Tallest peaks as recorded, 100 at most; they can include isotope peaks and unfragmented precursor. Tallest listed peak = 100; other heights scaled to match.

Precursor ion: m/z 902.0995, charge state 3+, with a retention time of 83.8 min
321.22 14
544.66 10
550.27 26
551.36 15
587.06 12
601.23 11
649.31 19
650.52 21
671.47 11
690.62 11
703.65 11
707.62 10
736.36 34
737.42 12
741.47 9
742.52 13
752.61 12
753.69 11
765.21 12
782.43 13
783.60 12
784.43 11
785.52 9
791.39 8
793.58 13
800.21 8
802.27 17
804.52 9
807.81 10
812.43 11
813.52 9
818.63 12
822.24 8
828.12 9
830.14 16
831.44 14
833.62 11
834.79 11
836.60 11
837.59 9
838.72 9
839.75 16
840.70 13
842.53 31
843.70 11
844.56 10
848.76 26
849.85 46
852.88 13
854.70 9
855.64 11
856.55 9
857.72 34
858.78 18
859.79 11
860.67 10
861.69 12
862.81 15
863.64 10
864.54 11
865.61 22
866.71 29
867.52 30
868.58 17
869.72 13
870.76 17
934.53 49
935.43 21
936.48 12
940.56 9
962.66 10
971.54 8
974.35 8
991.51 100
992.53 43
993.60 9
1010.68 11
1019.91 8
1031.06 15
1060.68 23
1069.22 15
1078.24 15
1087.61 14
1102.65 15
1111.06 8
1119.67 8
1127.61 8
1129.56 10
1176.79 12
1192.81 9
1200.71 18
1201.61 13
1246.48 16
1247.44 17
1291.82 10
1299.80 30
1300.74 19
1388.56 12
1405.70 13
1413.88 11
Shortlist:
- IVGVEHFTGPYVNDGQGPTSVNDC(pam)K	75%
Observed mass: 2703.277 Da
Interpreted peaks: 321.22 = y2; 550.27 = y4; 649.31 = y5; 736.36 = y6; 934.53 = y8; 991.51 = y9; 1119.67 = y10; 1405.70 = y13; 703.65 = y13²⁺; 782.43 = b7; 940.56 = b9; 1200.71 = b11; 1299.80 = b12; 650.52 = b12²⁺; 707.62 = b13²⁺; 765.21 = b14²⁺; 793.58 = b15²⁺; 857.72 = b16²⁺; 1078.24 = b21²⁺; 1192.81 = b23²⁺; 737.42 = y6 iso1; 935.43 = y8 iso1; 992.53 = y9 iso1; 1201.61 = b11 iso1; 1300.74 = b12 iso1

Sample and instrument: The biological material was derived from Arabidopsis thaliana. Sample details: strain: Col-0; material: whole seedlings; genotype: overexpression of GFP-ΔMRF7 (lacking DUF593); treatment: GFP-Trap pull-down; time: 2 weeks; medium: half-strength MS agar; extract: GFP-Trap co-immunoprecipitate, in-gel trypsin digest. enzyme=trypsin. MS instrument: LTQ Orbitrap Velos | fragmentation: CID. Fragments were measured at unit resolution, so match them within 0.5 m/z.